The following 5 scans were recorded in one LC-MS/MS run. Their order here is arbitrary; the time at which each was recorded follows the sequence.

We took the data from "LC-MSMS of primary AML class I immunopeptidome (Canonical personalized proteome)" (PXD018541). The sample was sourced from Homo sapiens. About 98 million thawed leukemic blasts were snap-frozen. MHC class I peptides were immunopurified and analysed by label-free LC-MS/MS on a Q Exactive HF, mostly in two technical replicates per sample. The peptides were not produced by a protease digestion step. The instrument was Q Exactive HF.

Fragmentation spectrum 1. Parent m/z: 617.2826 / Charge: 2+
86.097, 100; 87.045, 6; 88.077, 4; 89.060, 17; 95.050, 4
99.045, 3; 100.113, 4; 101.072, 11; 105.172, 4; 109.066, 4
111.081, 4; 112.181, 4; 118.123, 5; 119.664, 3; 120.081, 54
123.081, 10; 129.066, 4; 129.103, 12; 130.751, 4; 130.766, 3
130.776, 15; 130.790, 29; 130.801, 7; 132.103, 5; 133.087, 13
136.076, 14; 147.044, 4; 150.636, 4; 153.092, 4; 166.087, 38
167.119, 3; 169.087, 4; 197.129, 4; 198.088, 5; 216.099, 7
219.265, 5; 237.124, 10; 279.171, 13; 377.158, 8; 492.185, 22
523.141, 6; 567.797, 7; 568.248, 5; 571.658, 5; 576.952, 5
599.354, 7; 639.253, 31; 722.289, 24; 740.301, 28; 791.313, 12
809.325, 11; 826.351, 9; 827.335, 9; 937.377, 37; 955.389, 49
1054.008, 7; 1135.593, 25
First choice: [Gln->pyro-Glu]-QQHDFTSQIF
How sure: 0.99
Peaks accounted for:
  86.097 immonium L/I
  101.072 immonium Q
  120.081 immonium F
  166.087 y1
  198.088 internal SQ-H2O
  216.099 internal SQ
  279.171 y2
  377.158 b3
  492.185 b4
  639.253 b5
  722.289 b6-H2O
  740.301 b6
  809.325 b7-H2O
  827.335 b7
  937.377 b8-H2O
  955.389 b8
Retention time: 82.3 min

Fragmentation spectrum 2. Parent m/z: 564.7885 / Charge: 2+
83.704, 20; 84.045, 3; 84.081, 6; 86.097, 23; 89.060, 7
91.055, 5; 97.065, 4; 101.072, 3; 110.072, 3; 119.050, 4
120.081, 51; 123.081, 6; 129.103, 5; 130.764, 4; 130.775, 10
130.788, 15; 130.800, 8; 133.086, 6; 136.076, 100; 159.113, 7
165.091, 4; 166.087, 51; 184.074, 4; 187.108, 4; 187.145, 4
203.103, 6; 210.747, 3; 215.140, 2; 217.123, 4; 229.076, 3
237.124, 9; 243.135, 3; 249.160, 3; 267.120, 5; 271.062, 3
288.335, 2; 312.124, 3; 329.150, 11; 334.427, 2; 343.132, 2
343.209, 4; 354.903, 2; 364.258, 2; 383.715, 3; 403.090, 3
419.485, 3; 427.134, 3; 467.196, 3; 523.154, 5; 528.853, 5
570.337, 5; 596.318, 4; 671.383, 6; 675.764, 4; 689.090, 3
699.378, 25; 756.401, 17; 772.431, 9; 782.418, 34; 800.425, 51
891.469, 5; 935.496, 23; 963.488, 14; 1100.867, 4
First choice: SVRINETYF
How sure: 0.99
Peaks accounted for:
  84.045 immonium E-H2O
  86.097 immonium L/I
  120.081 immonium F
  136.076 immonium Y
  159.113 a2
  166.087 y1
  187.108 b2
  329.150 y2
  343.209 b3
  570.337 b5
  671.383 a6
  699.378 b6
  772.431 a7
  782.418 b7-H2O
  800.425 b7
  935.496 a8
  963.488 b8
Retention time: 68.7 min

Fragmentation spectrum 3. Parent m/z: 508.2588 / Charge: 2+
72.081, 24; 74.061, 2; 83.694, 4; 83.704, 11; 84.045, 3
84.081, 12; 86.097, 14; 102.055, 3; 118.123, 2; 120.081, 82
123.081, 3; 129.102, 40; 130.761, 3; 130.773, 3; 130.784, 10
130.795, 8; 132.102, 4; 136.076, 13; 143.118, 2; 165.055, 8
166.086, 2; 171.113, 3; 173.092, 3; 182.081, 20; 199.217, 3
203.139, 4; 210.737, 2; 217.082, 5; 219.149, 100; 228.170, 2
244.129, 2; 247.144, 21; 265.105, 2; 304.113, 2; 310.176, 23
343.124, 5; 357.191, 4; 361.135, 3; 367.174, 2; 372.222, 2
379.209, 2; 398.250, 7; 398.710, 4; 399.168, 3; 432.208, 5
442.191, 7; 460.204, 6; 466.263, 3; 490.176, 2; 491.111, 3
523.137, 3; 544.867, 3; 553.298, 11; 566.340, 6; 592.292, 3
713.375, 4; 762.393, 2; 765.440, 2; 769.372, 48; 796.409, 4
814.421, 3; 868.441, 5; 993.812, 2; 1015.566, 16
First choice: FVSESGVKY
How sure: 0.99
Peaks accounted for:
  72.081 immonium V
  84.045 immonium E-H2O
  84.081 immonium K-NH3
  102.055 immonium E
  120.081 immonium F
  136.076 immonium Y
  182.081 y1
  217.082 internal SE
  219.149 a2
  228.170 internal VK
  244.129 internal SGV
  247.144 b2
  304.113 internal SES
  310.176 y2
  361.135 internal SESG
  372.222 internal SGVK
  466.263 y4
  553.298 y5
  769.372 y7
  868.441 y8
Retention time: 44.6 min

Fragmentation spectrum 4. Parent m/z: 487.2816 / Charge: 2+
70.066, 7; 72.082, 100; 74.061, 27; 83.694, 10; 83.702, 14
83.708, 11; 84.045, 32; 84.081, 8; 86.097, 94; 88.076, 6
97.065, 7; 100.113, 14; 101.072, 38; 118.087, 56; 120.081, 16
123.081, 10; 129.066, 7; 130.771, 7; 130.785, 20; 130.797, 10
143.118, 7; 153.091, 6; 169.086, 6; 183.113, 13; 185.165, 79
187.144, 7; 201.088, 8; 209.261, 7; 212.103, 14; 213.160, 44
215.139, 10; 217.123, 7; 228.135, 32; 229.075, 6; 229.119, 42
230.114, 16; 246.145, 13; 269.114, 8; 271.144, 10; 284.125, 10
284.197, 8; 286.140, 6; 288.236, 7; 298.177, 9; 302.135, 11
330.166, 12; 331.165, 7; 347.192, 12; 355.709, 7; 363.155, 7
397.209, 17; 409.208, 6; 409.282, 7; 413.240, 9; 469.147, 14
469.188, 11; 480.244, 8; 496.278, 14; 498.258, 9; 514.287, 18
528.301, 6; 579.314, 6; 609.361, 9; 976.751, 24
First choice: VLAETLTQV
How sure: 0.99
Peaks accounted for:
  72.082 immonium V
  74.061 immonium T
  84.045 immonium E-H2O
  86.097 immonium L/I
  101.072 immonium Q
  118.087 y1
  185.165 a2
  187.144 internal TL-CO
  201.088 internal AE
  212.103 internal TQ-H2O
  213.160 b2
  215.139 internal TL
  228.135 y2-H2O
  229.119 y2-NH3
  230.114 internal TQ
  246.145 y2
  284.125 internal AET-H2O
  284.197 b3
  302.135 internal AET
  330.166 y3-NH3
  347.192 y3
  413.240 b4
  496.278 b5-H2O
  514.287 b5
  609.361 b6-H2O
Retention time: 68.4 min

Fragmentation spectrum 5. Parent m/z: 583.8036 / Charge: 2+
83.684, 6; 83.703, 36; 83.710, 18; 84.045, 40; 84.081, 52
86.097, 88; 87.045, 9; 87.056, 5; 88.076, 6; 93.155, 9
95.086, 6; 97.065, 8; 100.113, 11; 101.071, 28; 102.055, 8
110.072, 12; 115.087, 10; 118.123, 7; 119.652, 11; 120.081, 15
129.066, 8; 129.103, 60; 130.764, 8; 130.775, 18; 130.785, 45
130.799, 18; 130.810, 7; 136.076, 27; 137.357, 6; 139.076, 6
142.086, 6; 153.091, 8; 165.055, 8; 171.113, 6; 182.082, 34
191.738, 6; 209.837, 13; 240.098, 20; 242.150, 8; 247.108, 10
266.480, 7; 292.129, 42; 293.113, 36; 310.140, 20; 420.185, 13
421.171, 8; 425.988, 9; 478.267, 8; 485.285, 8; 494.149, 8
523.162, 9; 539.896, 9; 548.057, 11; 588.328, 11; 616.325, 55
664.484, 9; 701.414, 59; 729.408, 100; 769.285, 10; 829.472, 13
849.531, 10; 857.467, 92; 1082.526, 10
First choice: ISRQMIQQY
How sure: 0.99
Peaks accounted for:
  84.045 immonium Q-NH3
  86.097 immonium L/I
  101.071 immonium Q
  136.076 immonium Y
  182.082 y1
  292.129 y2-H2O
  293.113 y2-NH3
  310.140 y2
  420.185 y3-H2O
  421.171 y3-NH3
  485.285 b4
  588.328 a5
  616.325 b5
  701.414 a6
  729.408 b6
  829.472 a7
  857.467 b7
Retention time: 48.0 min